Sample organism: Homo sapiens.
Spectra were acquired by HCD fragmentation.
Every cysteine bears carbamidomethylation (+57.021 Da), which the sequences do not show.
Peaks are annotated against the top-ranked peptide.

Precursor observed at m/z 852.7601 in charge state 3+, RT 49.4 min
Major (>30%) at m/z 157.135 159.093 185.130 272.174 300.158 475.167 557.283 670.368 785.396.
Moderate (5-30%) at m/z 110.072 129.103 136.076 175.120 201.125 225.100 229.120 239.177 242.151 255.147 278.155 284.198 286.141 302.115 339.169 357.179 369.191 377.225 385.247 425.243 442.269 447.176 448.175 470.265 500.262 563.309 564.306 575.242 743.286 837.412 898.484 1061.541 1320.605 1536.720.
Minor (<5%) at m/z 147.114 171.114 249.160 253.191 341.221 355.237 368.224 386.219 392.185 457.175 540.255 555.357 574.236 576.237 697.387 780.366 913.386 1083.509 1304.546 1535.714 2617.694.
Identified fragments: 175.120 is y1; 272.174 is y2; 386.219 is y3; 500.262 is y4; 557.283 is y5; 670.368 is y6; 785.396 is y7; 898.484 is y8; 1061.541 is y9; 1535.714 is y14; 185.130 is b2; 300.158 is b3; 470.265 is b5; 255.147 is y2-NH3; 369.191 is y3-NH3; 540.255 is y5-NH3; 157.135 is a2; 442.269 is a5; 171.114 is internal LG; 201.125 is internal DL-CO; 225.100 is internal HS; 229.120 is internal DL; 242.151 is internal GLA; 284.198 is internal LGL; 286.141 is internal DLG; 341.221 is internal GLAV; 355.237 is internal LGLA; 357.179 is internal ADLG; 392.185 is internal DYL; 110.072 is Imm-H; 136.076 is Imm-Y; 1536.720 is y14 M+1
ID: IADLGLAVMHSQGSDYLDIGNNPR
Probability correct: 0.98
Alternatives: none close
Modified residues: none; Theoretical neutral mass: 2555.2438 Da; Precursor error: +5.7 ppm; Backbone bonds with an ion: 13 of 23; From protein: Activin receptor type-1-like (ACVRL1, P37023); Protein's organism: Homo sapiens; Neutral mass: 2555.258 Da